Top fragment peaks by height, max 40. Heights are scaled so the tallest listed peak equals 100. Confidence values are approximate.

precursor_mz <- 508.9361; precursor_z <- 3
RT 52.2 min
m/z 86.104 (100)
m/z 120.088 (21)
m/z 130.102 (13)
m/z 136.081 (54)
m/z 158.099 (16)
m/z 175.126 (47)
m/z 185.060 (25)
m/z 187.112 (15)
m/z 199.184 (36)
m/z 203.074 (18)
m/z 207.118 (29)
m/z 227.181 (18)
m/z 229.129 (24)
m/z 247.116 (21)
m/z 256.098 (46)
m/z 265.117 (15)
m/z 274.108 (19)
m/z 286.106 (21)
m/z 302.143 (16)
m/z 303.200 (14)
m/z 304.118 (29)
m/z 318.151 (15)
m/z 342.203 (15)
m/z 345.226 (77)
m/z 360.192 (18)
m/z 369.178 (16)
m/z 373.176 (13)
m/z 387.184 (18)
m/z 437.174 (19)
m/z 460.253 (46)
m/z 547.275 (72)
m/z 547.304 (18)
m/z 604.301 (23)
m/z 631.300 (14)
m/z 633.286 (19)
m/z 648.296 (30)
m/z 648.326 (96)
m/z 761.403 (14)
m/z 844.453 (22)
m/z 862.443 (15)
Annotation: y1 +R 175.13, y3 +VA 345.23, y4 +D 460.25, y5 +S 547.28, y6 +T 648.33, y7 +L 761.40, y8 +T 862.44, b2 +II 227.18, b3 +D 342.20, y2-NH3 229.13, y6-NH3 631.30, y8-H2O 844.45, a2 199.18, int DSA-H2O 256.10, int YT 265.12, int DSA 274.11, int TSD-H2O 286.11, int TSD 304.12, int SDVA 373.18, int IDSA 387.18, int DSAY 437.17
Rank 1: IIDSAYTLTSDVAR
Match confidence: toss-up, 50%
Also possible: IIDSAYTITSDVAR (toss-up, 50%)
The sequence fits with Ile and with Leu.
Neutral mass: 1523.786 Da

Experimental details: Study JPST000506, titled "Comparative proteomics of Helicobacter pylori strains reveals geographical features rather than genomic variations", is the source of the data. Recorded for this sample: organism: Helicobacter pylori. Enzymatic digestion was performed using trypsin.